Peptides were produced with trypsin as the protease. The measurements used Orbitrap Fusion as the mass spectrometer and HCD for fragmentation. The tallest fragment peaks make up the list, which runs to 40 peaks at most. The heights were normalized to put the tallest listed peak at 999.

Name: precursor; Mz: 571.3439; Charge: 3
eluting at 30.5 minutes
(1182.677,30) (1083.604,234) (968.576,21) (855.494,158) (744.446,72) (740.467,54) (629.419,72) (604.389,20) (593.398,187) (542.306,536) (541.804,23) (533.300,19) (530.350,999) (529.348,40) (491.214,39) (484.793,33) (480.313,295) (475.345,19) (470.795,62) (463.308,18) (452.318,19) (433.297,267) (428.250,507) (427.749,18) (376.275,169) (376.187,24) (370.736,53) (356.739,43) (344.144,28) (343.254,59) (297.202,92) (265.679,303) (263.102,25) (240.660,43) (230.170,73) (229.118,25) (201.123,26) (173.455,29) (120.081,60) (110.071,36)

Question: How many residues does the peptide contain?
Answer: The peptide has 11 residues.

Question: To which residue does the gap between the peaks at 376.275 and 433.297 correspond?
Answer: Gap: 57.022 | Match: glycine (G) | Residue mass: 57.021

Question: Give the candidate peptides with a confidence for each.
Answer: [TMT6plex]-IHLFDIDVPGK[TMT6plex] - 99%

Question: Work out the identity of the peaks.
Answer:
imm. H: 110.071
imm. F: 120.081
internal DI-CO: 201.123
internal DI: 229.118
intact tag: 230.170
b2++: 240.660
internal FD: 263.102
y3++: 265.679
b3++: 297.202
b1: 343.254
internal DID: 344.144
b4++: 370.736
internal LFD: 376.187
y1: 376.275
b5++: 428.250
y2: 433.297
a2: 452.318
b2: 480.313
b6++: 484.793
internal FDID: 491.214
y3: 530.350
b7-H2O++: 533.300
b7++: 542.306
b3: 593.398
y4: 629.419
b4: 740.467
y5: 744.446
b5: 855.494
b6: 968.576
b7: 1083.604
b8: 1182.677

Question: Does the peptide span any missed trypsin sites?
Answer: Zero.

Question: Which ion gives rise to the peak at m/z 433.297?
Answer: The signal at m/z 433.297 corresponds to y2, namely the last 2 residues (GK), charge 1+.

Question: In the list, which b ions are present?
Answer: b1, b2, b3, b4, b5, b6, b7 and b8.